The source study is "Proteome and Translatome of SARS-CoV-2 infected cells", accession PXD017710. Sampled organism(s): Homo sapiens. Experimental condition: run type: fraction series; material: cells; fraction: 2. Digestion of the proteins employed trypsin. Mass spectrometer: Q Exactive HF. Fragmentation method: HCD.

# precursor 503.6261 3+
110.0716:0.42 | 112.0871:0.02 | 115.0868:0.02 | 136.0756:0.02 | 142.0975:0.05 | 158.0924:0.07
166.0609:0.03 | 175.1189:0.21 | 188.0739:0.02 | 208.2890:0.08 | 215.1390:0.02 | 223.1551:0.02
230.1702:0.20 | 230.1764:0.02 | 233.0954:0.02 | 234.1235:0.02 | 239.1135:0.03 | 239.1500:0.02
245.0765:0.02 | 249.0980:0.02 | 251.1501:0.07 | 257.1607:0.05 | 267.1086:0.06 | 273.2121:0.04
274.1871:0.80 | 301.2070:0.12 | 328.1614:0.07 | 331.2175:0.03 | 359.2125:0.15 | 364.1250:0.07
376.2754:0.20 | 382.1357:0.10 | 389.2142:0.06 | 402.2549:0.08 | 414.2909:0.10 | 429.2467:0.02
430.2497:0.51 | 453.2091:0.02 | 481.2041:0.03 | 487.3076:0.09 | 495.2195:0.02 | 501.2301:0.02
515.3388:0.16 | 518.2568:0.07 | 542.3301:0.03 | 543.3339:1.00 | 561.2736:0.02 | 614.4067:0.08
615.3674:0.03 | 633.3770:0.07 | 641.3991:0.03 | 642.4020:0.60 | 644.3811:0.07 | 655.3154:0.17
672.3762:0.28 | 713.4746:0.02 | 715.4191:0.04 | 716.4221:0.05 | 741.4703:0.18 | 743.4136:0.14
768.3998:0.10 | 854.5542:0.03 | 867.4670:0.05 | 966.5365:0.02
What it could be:
  (+229.16)-EALVVLHEDVR - very high
Mods: a TMT 6/10/11-plex tag on the N-terminus
Calculated monoisotopic mass: 1507.8561 Da
Mass error: +0.2 ppm
Bonds covered: 10 of 10
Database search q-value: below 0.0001
From protein: Medium-chain acyl-CoA ligase ACSF2, mitochondrial (ACSF2, Q96CM8)
Position in protein: 89-99
Residues whose order the peaks leave open: none
What each peak is:
- y1, 175.1189
- y2, 274.1871
- y3, 389.2142
- y4, 518.2568
- y5, 655.3154
- y5^2, 328.1614
- y6, 768.3998
- y7, 867.4670
- y8, 966.5365
- b1, 359.2125
- b2, 430.2497
- b3, 543.3339
- b4, 642.4020
- b5, 741.4703
- b6, 854.5542
- y1-NH3, 158.0924
- y2-NH3, 257.1607
- y4-NH3, 501.2301
- b7-H2O^2, 487.3076
- a1, 331.2175
- a2, 402.2549
- a3, 515.3388
- a4, 614.4067
- a5, 713.4746
- internal LH-CO, 223.1551
- internal HE-CO, 239.1135
- internal ED, 245.0765
- internal HE-H2O, 249.0980
- internal LH, 251.1501
- internal HE, 267.1086
- internal HED-H2O, 364.1250
- internal HED, 382.1357
- internal HEDV, 481.2041
- internal LHED, 495.2195
- immonium H, 110.0716
- immonium R-NH3, 112.0871
- whole tag, 230.1702